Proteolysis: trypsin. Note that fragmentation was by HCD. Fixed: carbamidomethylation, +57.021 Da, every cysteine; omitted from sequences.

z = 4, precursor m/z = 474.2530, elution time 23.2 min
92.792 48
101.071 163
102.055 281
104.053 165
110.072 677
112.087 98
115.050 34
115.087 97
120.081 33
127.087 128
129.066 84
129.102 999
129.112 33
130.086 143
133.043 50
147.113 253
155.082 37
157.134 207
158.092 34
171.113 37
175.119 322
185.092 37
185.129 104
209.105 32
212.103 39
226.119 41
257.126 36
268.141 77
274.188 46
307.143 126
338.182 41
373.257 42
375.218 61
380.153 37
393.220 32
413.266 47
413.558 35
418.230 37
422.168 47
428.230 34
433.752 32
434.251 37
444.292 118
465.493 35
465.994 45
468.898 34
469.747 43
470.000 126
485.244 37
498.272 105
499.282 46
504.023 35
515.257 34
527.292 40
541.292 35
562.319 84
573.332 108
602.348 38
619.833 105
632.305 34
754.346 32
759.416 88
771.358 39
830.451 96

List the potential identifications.
QRLEEDKERHEAVVR - 99%

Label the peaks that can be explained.
110.072 -> immonium H | 175.119 -> y1 | 102.055 -> immonium E | 101.071 -> a1 | 470.000 -> precursor-NH3++++ | 444.292 -> y4 | 573.332 -> y5 | 498.272 -> y8++ | 619.833 -> y10++ | 112.087 -> immonium R-NH3 | 562.319 -> y9++ | 268.141 -> b2-NH3 | 375.218 -> y9+++ | 274.188 -> y2 | 469.747 -> precursor-H2O++++ | 373.257 -> y3 | 527.292 -> b4 | 771.358 -> b6 | 413.558 -> y10+++ | 158.092 -> y1-NH3 | 129.112 -> immonium R | 433.752 -> y7++ | 754.346 -> b6-NH3

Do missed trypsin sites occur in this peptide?
3, located after R2, K7 and R9.